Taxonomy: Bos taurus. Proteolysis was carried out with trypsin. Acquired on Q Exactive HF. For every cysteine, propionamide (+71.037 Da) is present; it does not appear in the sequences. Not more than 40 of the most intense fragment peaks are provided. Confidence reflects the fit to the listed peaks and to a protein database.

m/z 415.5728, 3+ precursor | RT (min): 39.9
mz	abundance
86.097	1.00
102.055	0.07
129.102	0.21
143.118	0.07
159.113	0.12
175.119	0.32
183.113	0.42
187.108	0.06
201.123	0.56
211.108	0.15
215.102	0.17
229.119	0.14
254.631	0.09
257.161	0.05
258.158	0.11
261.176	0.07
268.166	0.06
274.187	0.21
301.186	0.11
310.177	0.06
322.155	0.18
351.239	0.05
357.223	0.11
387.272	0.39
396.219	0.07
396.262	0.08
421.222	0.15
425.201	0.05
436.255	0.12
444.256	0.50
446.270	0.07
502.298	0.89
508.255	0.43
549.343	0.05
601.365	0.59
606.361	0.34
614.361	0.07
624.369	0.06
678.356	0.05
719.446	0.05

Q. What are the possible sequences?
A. EVKPLGLSVM[+15.9949]R
Certainty: high, 99%

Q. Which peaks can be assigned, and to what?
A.
- 86.097: immonium L/I
- 102.055: a1
- 159.113: int(SV-CO)
- 175.119: y1
- 187.108: int(SV)
- 201.123: a2
- 211.108: b2-H2O
- 229.119: b2
- 254.631: y4²⁺
- 258.158: y2-CH4SO
- 268.166: int(PLG)
- 322.155: y2
- 357.223: y3-CH4SO
- 396.219: y7²⁺
- 396.262: int(KPLG)
- 421.222: y3
- 436.255: b4-H2O
- 444.256: y4-CH4SO
- 508.255: y4
- 549.343: b5-H2O
- 606.361: b6-H2O
- 614.361: y6-CH4SO
- 624.369: b6
- 678.356: y6
- 719.446: b7-H2O

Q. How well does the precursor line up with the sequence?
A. Expected m/z 415.5726; deviation +0.6 ppm.

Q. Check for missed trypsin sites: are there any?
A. No, none.

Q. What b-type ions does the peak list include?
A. b2 and b6.

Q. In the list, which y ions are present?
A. y1, y2, y3, y4, y6 and y7.